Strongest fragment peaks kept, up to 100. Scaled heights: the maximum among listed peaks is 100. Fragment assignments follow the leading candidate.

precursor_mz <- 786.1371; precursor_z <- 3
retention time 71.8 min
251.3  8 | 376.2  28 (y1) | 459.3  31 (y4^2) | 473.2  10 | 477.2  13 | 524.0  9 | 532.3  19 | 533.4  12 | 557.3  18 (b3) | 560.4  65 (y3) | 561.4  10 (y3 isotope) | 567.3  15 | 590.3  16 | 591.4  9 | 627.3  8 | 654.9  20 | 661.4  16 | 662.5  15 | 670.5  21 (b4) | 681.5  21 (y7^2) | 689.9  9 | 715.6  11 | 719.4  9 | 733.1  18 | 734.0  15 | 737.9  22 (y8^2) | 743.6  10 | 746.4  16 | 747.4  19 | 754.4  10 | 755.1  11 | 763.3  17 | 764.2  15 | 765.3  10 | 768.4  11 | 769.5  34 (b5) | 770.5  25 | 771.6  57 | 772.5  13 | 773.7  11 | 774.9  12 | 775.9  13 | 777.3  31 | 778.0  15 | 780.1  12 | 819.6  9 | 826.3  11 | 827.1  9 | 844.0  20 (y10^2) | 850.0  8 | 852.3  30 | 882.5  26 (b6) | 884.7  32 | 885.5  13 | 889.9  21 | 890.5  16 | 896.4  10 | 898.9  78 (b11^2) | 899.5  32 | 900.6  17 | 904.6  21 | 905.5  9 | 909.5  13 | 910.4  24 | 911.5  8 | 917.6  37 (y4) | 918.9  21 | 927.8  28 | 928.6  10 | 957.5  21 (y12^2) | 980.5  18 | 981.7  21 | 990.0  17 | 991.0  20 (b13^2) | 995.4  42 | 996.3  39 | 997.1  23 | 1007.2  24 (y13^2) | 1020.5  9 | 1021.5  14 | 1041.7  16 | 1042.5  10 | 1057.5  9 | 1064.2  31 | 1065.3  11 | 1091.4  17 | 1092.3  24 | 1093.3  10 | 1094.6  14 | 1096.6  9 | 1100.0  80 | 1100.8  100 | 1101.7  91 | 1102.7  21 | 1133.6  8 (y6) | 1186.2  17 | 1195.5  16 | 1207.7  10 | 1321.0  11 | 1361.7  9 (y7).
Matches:
1. (+229.16)-NVNLVLLC(+125.05)SEK(+229.16)PSK(+229.16) (high, 99%)
Mods: a TMT 6/10/11-plex tag on the N-terminus, N-ethylmaleimide on C8, a TMT 6/10/11-plex tag on K11 and a TMT 6/10/11-plex tag on K14 | Chemical formula: C97[13C]12H185N22[15N]3O29S | Monoisotopic mass: 2355.3804 Da | Error: +3.8 ppm | Matched intensity: 24% | Source protein: Zinc finger RNA-binding protein (Zfr, O88532) | Organism: Mus musculus | Observed mass: 2355.389 Da | Order not fixed by the main ion series: S9-E10, P12-S13

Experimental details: Species of origin: Mus musculus. Enzymatic digestion was performed using trypsin. Recorded with CID fragmentation (instrument: LTQ Orbitrap Velos). Fragments were measured at unit resolution, so match them within 0.5 m/z.